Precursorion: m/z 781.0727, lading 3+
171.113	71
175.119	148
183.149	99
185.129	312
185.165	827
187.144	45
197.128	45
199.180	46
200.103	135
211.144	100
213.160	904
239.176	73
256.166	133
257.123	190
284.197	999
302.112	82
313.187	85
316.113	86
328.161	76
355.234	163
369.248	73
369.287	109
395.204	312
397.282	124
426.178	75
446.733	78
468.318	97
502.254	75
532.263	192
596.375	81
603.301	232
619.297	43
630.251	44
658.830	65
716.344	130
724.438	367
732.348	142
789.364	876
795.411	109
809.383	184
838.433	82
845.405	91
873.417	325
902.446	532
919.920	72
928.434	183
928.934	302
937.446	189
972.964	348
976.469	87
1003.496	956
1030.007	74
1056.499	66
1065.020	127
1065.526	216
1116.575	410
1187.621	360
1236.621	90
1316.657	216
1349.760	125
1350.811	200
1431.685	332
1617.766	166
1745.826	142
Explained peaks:
175.119 y1
395.204 y3
532.263 y4
603.301 y5
732.348 y6
789.364 y7
902.446 y8
1003.496 y9
502.254 y9^2
1116.575 y10
1187.621 y11
1316.657 y12
658.830 y12^2
1431.685 y13
716.344 y13^2
1617.766 y14
809.383 y14^2
1745.826 y16
873.417 y16^2
937.446 y17^2
972.964 y18^2
1065.020 y20^2
213.160 b2
284.197 b3
397.282 b4
468.318 b5
596.375 b6
724.438 b8
928.434 y17-18^2
928.934 y17-17^2
1056.499 y20-17^2
185.165 a2
369.287 a4
171.113 VA internal
185.129 AL internal
200.103 AQ internal
256.166 ALA internal
257.123 AQG internal
302.112 WD internal
313.187 LAQ internal
316.113 DEA internal
328.161 AQGA internal
355.234 VALA internal
1065.526 y20^2 13C
Proposed sequence: LVALAQGAWDEALTLGEAHGYR
Assignment confidence: 99%
Monoisotopic mass: 2340.1862 Da | Bonds covered: 18 of 21 | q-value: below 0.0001 | Observed mass: 2340.196 Da | Stretches of unproven order: L1-V2, G7-A8, G20-Y21

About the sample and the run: Organism: Paracoccus denitrificans SD1. Recorded for this sample: material: cells. The enzyme used for digestion was trypsin. The peptide ions were fragmented by HCD; the mass spectrometer was Orbitrap Exploris 480.